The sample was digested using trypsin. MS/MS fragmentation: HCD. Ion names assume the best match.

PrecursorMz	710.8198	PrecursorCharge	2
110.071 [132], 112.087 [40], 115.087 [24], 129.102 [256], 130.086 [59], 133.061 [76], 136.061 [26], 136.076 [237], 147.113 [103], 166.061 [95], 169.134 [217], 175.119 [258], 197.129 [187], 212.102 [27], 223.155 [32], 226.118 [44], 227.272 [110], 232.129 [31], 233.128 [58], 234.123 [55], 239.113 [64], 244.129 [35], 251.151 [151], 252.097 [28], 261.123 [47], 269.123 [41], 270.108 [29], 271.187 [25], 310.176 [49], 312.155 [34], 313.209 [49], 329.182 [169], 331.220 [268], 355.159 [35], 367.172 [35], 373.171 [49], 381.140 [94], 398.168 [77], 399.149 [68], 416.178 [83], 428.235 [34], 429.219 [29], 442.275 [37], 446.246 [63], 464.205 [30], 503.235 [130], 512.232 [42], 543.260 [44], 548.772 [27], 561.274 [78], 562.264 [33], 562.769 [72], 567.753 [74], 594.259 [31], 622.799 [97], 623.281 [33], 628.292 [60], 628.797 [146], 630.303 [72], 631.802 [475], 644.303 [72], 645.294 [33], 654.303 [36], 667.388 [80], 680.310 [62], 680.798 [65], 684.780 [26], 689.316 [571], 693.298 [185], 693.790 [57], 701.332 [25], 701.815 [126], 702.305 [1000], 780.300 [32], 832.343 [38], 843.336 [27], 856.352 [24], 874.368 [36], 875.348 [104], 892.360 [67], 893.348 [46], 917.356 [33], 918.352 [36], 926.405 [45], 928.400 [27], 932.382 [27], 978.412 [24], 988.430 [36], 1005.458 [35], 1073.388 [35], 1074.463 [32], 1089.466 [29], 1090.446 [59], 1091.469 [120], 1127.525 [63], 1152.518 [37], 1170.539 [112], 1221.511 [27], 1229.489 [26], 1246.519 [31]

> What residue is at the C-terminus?
Arginine, R.

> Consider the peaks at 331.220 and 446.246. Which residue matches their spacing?
Measured gap 115.026 versus residue mass 115.027: a match to aspartate (D).

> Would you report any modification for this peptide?
Yes, report carbamylation on the N-terminus.

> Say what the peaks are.
y1 = 175.119, y2 = 331.220, y3 = 446.246, y4 = 561.274, y8 = 1005.458, y8++ = 503.235, y9++ = 567.753, y10++ = 631.802, b3 = 416.178, b6++ = 373.171, b10 = 1246.519, y2-H2O = 313.209, y3-H2O = 428.235, y3-NH3 = 429.219, y4-H2O = 543.260, y7-H2O = 874.368, y7-NH3 = 875.348, y8-NH3 = 988.430, y10-H2O++ = 622.799, b2-H2O = 269.123, b2-NH3 = 270.108, b3-H2O = 398.168, b3-NH3 = 399.149, b4-NH3 = 512.232, b7-NH3 = 843.336, b9-NH3 = 1073.388, b10-NH3 = 1229.489, prec-H2O++ = 701.815, prec-NH3++ = 702.305, imm(R-NH3) = 112.087

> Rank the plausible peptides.
(+43.01)-DKEISEDDDRR (85%)

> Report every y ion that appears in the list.
y1, y2, y3, y4, y8, y9 and y10.

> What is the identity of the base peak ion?
The peak at m/z 702.305 is the ion prec-NH3++, which here means the whole peptide after loss of ammonia.

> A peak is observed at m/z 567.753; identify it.
The peak at m/z 567.753 comes from y9++, that is, the last 9 residues (EISEDDDRR), charge 2+.

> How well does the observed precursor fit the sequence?
The m/z calculates to 710.8186, so the error is +1.7 ppm.